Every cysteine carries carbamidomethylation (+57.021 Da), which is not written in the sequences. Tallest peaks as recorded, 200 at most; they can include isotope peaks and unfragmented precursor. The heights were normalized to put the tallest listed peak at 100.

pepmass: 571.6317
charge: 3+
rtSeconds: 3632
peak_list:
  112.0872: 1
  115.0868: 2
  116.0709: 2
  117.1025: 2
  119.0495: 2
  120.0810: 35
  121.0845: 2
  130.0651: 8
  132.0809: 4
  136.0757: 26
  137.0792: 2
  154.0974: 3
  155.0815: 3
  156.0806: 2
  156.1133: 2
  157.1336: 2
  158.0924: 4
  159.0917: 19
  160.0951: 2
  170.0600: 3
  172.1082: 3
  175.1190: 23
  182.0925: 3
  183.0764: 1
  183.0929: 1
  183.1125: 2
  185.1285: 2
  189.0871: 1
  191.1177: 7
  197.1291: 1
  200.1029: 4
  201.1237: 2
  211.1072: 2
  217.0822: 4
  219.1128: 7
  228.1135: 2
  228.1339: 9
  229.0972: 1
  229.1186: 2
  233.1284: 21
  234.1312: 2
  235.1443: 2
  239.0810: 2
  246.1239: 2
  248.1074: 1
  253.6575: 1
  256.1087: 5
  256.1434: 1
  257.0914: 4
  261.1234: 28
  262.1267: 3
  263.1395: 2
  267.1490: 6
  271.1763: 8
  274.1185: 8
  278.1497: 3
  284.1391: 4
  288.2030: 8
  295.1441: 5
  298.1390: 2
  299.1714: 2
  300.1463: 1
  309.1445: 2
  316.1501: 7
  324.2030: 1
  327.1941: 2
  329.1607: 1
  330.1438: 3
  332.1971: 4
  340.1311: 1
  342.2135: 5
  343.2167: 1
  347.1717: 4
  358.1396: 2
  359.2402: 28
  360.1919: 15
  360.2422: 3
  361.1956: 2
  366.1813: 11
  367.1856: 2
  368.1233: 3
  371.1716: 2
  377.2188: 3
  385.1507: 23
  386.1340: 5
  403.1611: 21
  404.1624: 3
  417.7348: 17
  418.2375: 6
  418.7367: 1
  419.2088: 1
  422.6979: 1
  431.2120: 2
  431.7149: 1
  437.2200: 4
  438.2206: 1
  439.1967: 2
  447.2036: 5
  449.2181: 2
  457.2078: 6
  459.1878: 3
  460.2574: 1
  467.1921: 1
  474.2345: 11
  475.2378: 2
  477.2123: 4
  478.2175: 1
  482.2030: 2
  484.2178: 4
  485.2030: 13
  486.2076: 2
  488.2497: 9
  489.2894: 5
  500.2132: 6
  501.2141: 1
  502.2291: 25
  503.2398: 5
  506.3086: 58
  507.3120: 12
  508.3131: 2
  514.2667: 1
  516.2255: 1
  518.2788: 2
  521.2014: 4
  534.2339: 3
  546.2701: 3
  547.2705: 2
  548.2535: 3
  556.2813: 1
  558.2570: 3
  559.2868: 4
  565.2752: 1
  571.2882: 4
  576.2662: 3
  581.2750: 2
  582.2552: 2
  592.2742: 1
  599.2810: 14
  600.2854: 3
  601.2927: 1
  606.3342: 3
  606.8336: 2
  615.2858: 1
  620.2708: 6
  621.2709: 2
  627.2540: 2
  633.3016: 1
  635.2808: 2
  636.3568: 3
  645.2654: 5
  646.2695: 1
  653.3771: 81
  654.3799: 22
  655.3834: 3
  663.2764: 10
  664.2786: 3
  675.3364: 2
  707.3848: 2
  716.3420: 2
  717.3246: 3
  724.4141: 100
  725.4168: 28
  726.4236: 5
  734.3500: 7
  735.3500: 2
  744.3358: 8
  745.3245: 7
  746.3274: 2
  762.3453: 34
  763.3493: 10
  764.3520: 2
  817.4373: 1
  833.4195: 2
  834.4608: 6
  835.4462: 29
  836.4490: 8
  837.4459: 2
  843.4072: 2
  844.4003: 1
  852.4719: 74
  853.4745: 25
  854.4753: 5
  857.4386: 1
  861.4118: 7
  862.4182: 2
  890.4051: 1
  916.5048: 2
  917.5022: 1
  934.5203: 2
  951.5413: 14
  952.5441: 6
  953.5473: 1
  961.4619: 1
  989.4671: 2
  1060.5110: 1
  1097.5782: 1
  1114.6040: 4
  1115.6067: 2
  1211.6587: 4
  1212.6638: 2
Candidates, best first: {"WSEVPYVQAFFALR": "secure, 99%"}
Modified residues: none; Molecular formula: C84H117N19O20; Protein: Natural cytotoxicity triggering receptor 3 ligand 1 (NCR3LG1, Q68D85); Location: 361-374; Measured neutral mass: 1711.873 Da; Residues the ladder does not order: W1-S2
Peak assignments:
ion	m/z
y6+	724.41
y5+	653.38
y7+	852.47
y4+	506.31
imm(F)	120.08
b6+	762.35
y7-NH3+	835.45
y6+ 13C	725.42
int(PY)	261.12
y3+	359.24
imm(Y)	136.08
b4+	502.23
y7+ 13C	853.47
b3-H2O+	385.15
y1+	175.12
y5+ 13C	654.38
int(PY-CO)	233.13
b3+	403.16
imm(W)	159.09
int(VPY)	360.19
b5+	599.28
y8+	951.54
y4+ 13C	507.31
int(AFF)	366.18
a4+	474.23
b6+ 13C	763.35
int(VQ)	228.13
int(PYVQ)	488.25
y2+	288.20
y7-NH3+ 13C	836.45
y2-NH3+	271.18
b2+	274.12
b6-H2O+	744.34
int(SEV)	316.15
a6+	734.35
b7+	861.41
int(AF-CO)	191.12
int(AF)	219.11
int(FF-CO)	267.15
y8+ 13C	952.54
y3-NH3+	342.21
y6+ 13C2	726.42
int(FF)	295.14
b2-H2O+	256.11
y7+ 13C2	854.48
int(SE)	217.08
int(FAL)	332.20
y1-NH3+	158.09
int(PYVQA)	559.29
int(AFFA)	437.22
y10+	1211.66
a5+	571.29
int(QAF)	347.17
b4-H2O+	484.22
int(QA)	200.10
y9+	1114.60
y5-NH3+	636.36
y5+ 13C2	655.38
b5+ 13C	600.29
int(PY) 13C	262.13
y3+ 13C	360.24
int(QA-CO)	172.11
b3+ 13C	404.16
y10++	606.33
int(AL-CO)	157.13
int(YV-CO)	235.14
a7+	833.42
int(PY-CO) 13C	234.13
b5-H2O+	581.28
y10+ 13C	1212.66
int(VPY) 13C	361.20
int(AL)	185.13
int(EV-CO)	201.12
int(VQA)	299.17
b8+	989.47
int(EV-H2O)	211.11
y10++ 13C	606.83
imm(F) 13C	121.08
y7-NH3+ 13C2	837.45
b7+ 13C	862.42
y5++	327.19
a2+	246.12
a6+ 13C	735.35
y8-NH3+	934.52
b6+ 13C2	764.35
b7-H2O+	843.41
a4+ 13C	475.24
y4+ 13C2	508.31
int(YV)	263.14
y9+ 13C	1115.61
y6-NH3+	707.38
imm(Y) 13C	137.08
int(EV)	229.12
imm(W) 13C	160.10
int(AFF) 13C	367.19
int(SEV-H2O)	298.14
b9+	1060.51
y9-NH3+	1097.58
y8+ 13C2	953.55
y4++	253.66
int(VP)	197.13
b5+ 13C2	601.29
imm(R-NH3)	112.09
int(SE-CO)	189.09
int(AFFA) 13C	438.22
y3-NH3+ 13C	343.22

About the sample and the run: Sample from Homo sapiens. The proteins were cleaved with trypsin. Spectra were acquired by HCD fragmentation.